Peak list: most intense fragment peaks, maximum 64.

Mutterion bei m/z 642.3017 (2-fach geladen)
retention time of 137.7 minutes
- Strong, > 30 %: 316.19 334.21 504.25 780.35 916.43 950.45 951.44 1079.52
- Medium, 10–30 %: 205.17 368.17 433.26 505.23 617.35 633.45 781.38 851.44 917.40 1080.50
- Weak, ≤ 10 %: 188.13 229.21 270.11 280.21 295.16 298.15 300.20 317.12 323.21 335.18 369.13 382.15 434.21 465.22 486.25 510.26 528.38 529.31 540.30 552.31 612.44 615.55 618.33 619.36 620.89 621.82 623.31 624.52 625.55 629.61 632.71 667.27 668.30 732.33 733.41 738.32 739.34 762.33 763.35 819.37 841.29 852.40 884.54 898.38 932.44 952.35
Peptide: GFYPSDIAVEW (prob. 99%)
Molecular formula: C62H82N12O18
Precursor mass error: +1.4 ppm
Bonds covered: 8 of 10
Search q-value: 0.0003
Precursor neutral mass: 1282.589 Da
Residues whose order the peaks leave open: G1-F2, E10-W11
Assignments: 205.17 (y1 or b2) | 316.19 (y2-H2O) | 334.21 (y2) | 368.17 (b3) | 369.13 (b3 M+1) | 433.26 (y3) | 434.21 (y3 M+1) | 465.22 (b4) | 486.25 (y4-H2O) | 504.25 (y4) | 505.23 (y4 M+1) | 552.31 (b5) | 617.35 (y5) | 618.33 (y5 M+1) | 633.45 (prec-H2O++) | 667.27 (b6) | 668.30 (b6 M+1) | 732.33 (y6) | 733.41 (y6 M+1) | 762.33 (b7-H2O) | 763.35 (b7-H2O M+1) | 780.35 (b7) | 781.38 (b7 M+1) | 819.37 (y7) | 851.44 (b8) | 852.40 (b8 M+1) | 898.38 (y8-H2O) | 916.43 (y8) | 917.40 (y8 M+1) | 932.44 (b9-H2O) | 950.45 (b9) | 951.44 (b9 M+1) | 1079.52 (y9) | 1080.50 (y9 M+1)

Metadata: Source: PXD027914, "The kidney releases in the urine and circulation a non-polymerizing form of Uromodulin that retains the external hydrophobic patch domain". Species: Homo sapiens. Sample details: method: Orbitrap Fusion Lumos, chymotrypsin digest, CID. Digestion: chymotrypsin. Ions fragmented via CID. Fragment masses are of low resolution, good to about 0.5 m/z.